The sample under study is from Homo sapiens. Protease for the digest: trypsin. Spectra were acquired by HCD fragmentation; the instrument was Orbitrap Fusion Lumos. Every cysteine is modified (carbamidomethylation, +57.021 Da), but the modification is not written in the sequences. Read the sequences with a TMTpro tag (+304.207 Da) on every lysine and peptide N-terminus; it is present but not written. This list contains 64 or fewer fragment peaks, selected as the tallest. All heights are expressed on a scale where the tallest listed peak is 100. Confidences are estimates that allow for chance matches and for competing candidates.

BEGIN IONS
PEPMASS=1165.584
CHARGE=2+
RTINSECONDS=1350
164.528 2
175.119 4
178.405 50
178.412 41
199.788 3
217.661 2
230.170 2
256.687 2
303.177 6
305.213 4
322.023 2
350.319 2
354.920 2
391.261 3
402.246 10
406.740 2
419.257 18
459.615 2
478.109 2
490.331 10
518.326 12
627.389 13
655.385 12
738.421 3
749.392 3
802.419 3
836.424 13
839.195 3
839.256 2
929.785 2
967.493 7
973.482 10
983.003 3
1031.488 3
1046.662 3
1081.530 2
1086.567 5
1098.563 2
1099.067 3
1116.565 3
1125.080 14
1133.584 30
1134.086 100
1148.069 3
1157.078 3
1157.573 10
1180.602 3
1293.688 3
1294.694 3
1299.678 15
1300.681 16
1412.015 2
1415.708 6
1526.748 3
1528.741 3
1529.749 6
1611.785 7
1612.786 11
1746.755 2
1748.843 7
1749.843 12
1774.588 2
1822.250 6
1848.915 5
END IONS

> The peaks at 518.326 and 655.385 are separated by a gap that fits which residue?
Delta = 137.059; match: histidine (H) (residue mass 137.059).

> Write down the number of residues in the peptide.
Residue count: 18.

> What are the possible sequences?
NVHM[Oxidation]NDNVLHSAFEVGAR (very strong, 99%)

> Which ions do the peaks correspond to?
1133.584 p-CH4SO^2+; 419.257 b1; 1300.681 y12 iso1; 1299.678 y12; 836.424 y8; 627.389 a3; 655.385 b3; 518.326 b2; 1749.843 y16-CH4SO iso1; 1612.786 y15-CH4SO iso1; 490.331 a2; 973.482 y9; 402.246 y4; 967.493 b6-CH4SO; 1611.785 y15-CH4SO; 1748.843 y16-CH4SO; 303.177 y3; 1086.567 y10; 175.119 y1; 305.213 intact tag; 391.261 a1; 1031.488 b6; 802.419 b4; 749.392 y7; 1528.741 y14; 1157.078 p-NH3^2+; 1294.694 b9-CH4SO iso1; 738.421 b4-CH4SO; 1180.602 b8-CH4SO; 1293.688 b9-CH4SO; 1081.530 b7-CH4SO

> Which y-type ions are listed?
y1, y3, y4, y7, y8, y9, y10, y12 and y14.

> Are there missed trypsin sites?
Missed sites: 0.

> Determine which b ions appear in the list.
b1, b2, b3, b4 and b6.

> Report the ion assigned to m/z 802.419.
m/z 802.419, ion b4, the first 4 residues (NVHM), charge 1+.